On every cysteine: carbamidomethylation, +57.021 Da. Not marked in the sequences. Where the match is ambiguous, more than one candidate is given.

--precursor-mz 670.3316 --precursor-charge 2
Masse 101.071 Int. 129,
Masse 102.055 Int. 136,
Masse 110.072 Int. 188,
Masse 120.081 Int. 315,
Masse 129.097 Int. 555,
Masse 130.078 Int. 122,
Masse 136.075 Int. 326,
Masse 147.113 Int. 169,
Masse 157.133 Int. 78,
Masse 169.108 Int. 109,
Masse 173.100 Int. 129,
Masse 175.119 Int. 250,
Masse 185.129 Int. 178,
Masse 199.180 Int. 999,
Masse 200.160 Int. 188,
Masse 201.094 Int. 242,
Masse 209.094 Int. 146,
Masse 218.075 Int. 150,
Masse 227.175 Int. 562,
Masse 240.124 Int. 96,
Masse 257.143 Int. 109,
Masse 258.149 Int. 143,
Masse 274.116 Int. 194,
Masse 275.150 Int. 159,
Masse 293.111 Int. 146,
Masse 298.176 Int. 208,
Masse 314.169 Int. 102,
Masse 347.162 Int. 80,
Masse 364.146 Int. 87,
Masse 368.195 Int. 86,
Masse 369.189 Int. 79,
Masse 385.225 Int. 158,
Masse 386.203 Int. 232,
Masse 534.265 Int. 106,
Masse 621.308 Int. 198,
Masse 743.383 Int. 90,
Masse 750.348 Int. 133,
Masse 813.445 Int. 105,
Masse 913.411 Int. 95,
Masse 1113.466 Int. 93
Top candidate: ILAEYESMQQK
Match probability: 99%
Calculated monoisotopic mass: 1338.6490 Da
Mass error: -0.2 ppm
Explained intensity: 43%
Bond coverage: 6 of 10
Order not fixed by the main ion series: A3-E4, M8-Q10
Peak identities: 147.113 (y(1) +K); 534.265 (y(4) +MQQ); 621.308 (y(5) +S); 750.348 (y(6) +E); 913.411 (y(7) +Y); 227.175 (b(2) +IL); 258.149 (y(2)-NH3); 386.203 (y(3)-NH3); 199.180 (a(2)); 314.169 (int(LAE)); 101.071 (Q immonium); 102.055 (E immonium); 136.075 (Y immonium)

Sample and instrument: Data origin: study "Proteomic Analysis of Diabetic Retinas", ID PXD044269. Taxon: Mus musculus. Sample details: strain: C57BL/6J; material: retina; extract: global proteome (no glycan enrichment). The digesting enzyme was trypsin. Tandem mass spectra were obtained on LTQ Orbitrap Velos.